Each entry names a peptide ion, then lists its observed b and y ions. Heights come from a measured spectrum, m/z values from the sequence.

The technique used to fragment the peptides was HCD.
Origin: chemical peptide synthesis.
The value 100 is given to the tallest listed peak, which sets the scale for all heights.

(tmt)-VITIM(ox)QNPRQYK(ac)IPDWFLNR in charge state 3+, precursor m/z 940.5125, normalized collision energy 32
175.119 17 y1
289.162 3 y2
329.239 41 b1
442.323 22 b2
543.370 10 b3
549.314 3 y4
649.876 6 b9++
656.454 10 b4
735.394 100 y5
880.490 15 b12++
887.973 17 y13++
931.548 11 b6
937.032 26 b13++
944.995 3 y14++
947.473 24 y7
1009.024 4 y15++
1043.072 37 b15++
1045.591 7 b7
1060.557 6 y8
1189.607 4 y18++
1246.149 6 y19++
1323.209 3 b19++
1521.785 4 y11

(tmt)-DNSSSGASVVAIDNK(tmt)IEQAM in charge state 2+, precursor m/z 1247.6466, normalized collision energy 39
150.058 5 y1
345.197 89 b1
459.240 45 b2
546.272 41 b3
633.304 46 b4
720.336 37 b5
777.358 50 b6
848.395 65 b7
935.427 100 b8
948.539 13 y6
952.510 50 b15++
1009.052 16 b16++
1034.495 64 b9
1062.582 46 y7
1073.573 24 b17++
1133.564 66 b10
1137.603 11 b18++
1177.608 23 y8
1204.601 43 b11
1290.693 13 y9
1317.685 17 b12
1361.730 18 y10
1432.712 21 b13
1460.798 8 y11
1559.866 7 y12

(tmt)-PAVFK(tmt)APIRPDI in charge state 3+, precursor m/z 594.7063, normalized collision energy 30
344.182 60 y3
398.260 20 b2
497.328 25 b3
501.331 50 b5++
536.850 100 b6++
569.861 15 y8++
641.918 55 b8++
643.395 35 y9++
692.929 15 y10++
710.420 25 y6
719.969 10 b9++
728.448 15 y11++
781.457 15 y7

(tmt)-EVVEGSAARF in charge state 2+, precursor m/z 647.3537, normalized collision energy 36
166.086 8 y1
322.187 8 y2
359.213 100 b1
369.182 5 y7++
393.224 5 y3
458.281 73 b2
464.262 7 y4
557.350 68 b3
564.814 62 b9++
608.315 81 y6
686.392 60 b4
737.358 29 y7
743.414 35 b5
830.446 57 b6
836.426 42 y8
901.483 39 b7
935.495 58 y9
972.520 28 b8

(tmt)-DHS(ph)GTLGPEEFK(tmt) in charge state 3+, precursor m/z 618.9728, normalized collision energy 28
262.176 8 y2++
345.197 11 b1
353.642 4 b4++
376.276 96 y1
404.165 37 b5++
439.745 96 y5++
460.707 8 b6++
468.255 26 y6++
482.256 11 b2
489.218 22 b7++
523.344 100 y2
524.797 59 y7++
602.266 14 b9++
652.387 78 y3
666.787 10 b10++
781.429 29 y4
807.324 7 b5
878.482 39 y5
935.504 40 y6
977.429 15 b7
1048.588 3 y7

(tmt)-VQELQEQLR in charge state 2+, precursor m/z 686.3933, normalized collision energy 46
175.119 71 y1
288.203 11 y2
329.239 45 b1
416.262 25 y3
457.297 46 b2
545.304 7 y4
586.340 100 b3
673.363 6 y5
699.424 32 b4
786.447 13 y6
827.482 19 b5
915.489 5 y7
956.525 8 b6
1043.548 7 y8

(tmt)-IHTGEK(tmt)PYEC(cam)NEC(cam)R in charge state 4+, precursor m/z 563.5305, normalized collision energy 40
175.119 27 y1
240.660 47 b2++
291.184 23 b3++
319.695 26 b4++
335.150 52 y2
343.254 100 b1
375.566 39 b6+++
384.216 30 b5++
407.917 9 b7+++
462.271 3 b8+++
464.192 16 y3
480.313 68 b2
505.285 2 b9+++
562.845 65 b6++
564.216 2 y8++
578.235 33 y4
581.361 5 b3
611.371 2 b7++
638.382 9 b4
692.903 3 b8++
738.266 56 y5
742.845 13 y9++
757.424 5 b9++
767.425 19 b5
807.366 5 y10++
835.877 15 y11++
867.308 45 y6
886.401 6 y12++
1030.372 35 y7
1127.424 46 y8

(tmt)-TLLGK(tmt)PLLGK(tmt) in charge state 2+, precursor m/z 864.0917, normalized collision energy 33
331.218 21 b1
376.276 15 y1
433.297 33 y2
444.302 32 b2
486.336 7 b5++
546.381 16 y3
557.386 39 b3
585.902 21 y7++
591.405 7 b7++
614.407 11 b4
642.444 11 y8++
647.947 11 b8++
659.465 2 y4
676.458 6 b9++
698.986 19 y9++
756.518 100 y5
971.665 59 b5
1113.776 6 y6
1170.797 28 y7
1181.802 7 b7
1283.881 12 y8
1294.886 11 b8
1351.908 5 b9
1396.966 5 y9

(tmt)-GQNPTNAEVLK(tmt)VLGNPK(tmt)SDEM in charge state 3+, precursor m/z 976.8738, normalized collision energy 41
287.192 34 b1
415.250 57 b2
529.293 100 b3
727.394 12 b5
805.967 40 b11++
841.437 25 b6
855.501 14 b12++
895.018 3 y12++
912.043 4 b13++
912.474 13 b7
935.471 57 y6
940.554 4 b14++
944.553 3 y13++
997.575 9 b15++
1041.516 32 b8
1049.513 7 y7
1106.535 20 y8
1140.585 16 b9
1200.664 4 y18++
1219.619 14 y9
1253.669 13 b10
1318.687 7 y10

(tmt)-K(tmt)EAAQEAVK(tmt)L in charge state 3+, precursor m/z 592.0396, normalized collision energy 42
132.102 2 y1
294.218 11 b1++
294.718 2 y3++
358.739 81 b2++
394.258 66 b3++
394.758 22 y5++
429.776 44 b4++
489.360 67 y2
493.805 63 b5++
494.305 30 y7++
558.327 100 b6++
587.428 11 b1
588.428 32 y3
593.845 75 b7++
594.345 44 y9++
643.379 17 b8++
659.465 34 y4
716.471 11 b2
787.508 11 b3
788.508 24 y5
858.545 11 b4
916.567 8 y6
986.604 7 b5
987.604 11 y7
1058.641 4 y8
1115.646 11 b6
1186.683 11 b7
1187.683 11 y9
1285.752 5 b8

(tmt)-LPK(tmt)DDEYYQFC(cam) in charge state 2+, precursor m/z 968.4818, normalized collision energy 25
179.048 15 y1
326.117 32 y2
343.254 51 b1
454.175 9 y3
514.313 28 b5++
578.834 11 b6++
617.239 5 y4
660.366 15 b7++
741.898 25 b8++
780.302 2 y5
797.358 5 y10++
797.565 3 b3
805.927 100 b9++
879.461 68 b10++
909.345 4 y6
912.592 14 b4
1024.372 2 y7
1027.619 10 b5
1156.661 4 b6
1319.725 4 b7
1482.788 4 b8
1593.709 5 y10
1610.847 2 b9